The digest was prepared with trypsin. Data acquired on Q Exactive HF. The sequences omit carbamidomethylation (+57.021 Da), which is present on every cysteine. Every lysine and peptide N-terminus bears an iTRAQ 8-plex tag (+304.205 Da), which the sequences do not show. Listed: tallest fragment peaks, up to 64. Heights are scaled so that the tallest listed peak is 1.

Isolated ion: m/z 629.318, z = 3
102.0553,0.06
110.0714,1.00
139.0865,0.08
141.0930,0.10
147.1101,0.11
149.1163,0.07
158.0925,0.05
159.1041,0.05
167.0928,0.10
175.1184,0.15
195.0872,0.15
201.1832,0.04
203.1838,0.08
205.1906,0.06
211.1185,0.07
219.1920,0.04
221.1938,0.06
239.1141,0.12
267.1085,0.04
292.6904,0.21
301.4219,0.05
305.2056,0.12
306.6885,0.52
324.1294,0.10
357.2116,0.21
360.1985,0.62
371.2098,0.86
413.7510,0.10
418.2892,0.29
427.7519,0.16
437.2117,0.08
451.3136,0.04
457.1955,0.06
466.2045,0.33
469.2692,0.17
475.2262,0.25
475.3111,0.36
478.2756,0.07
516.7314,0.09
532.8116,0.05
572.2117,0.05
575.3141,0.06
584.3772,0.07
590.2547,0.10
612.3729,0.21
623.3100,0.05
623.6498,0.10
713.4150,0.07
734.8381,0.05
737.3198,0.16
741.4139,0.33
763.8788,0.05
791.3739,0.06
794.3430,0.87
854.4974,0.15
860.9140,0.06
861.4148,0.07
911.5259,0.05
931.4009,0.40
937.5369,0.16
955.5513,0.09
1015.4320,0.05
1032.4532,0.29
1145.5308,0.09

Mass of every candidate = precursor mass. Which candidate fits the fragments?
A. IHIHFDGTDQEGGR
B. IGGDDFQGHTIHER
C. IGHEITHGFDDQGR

C
Tally of matched b and y ions: 3 for A, 4 for B and 24 for C.

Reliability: very high
Ion assignments:
102.0553	imm(E)
110.0714	imm(H)
158.0925	y1-NH3
167.0928	internal GH-CO
175.1184	y1
195.0872	internal GH
211.1185	internal TH-CO
239.1141	internal TH
267.1085	internal HE
306.6885	b3 2+
324.1294	internal GHE
360.1985	y3
371.2098	b4 2+
418.2892	b1
427.7519	b5 2+
437.2117	internal GHEI
457.1955	y8-H2O 2+
466.2045	y8 2+
469.2692	b6-H2O 2+
475.2262	y4
475.3111	b2
478.2756	b6 2+
516.7314	y9 2+
575.3141	b8 2+
584.3772	a3
590.2547	y5
612.3729	b3
623.3100	parent-H2O 3+
623.6498	parent-NH3 3+
734.8381	y13 2+
737.3198	y6
741.4139	b4
763.8788	b11 2+
794.3430	y7
854.4974	b5
931.4009	y8
937.5369	b6-H2O
955.5513	b6
1015.4320	y9-NH3
1032.4532	y9
1145.5308	y10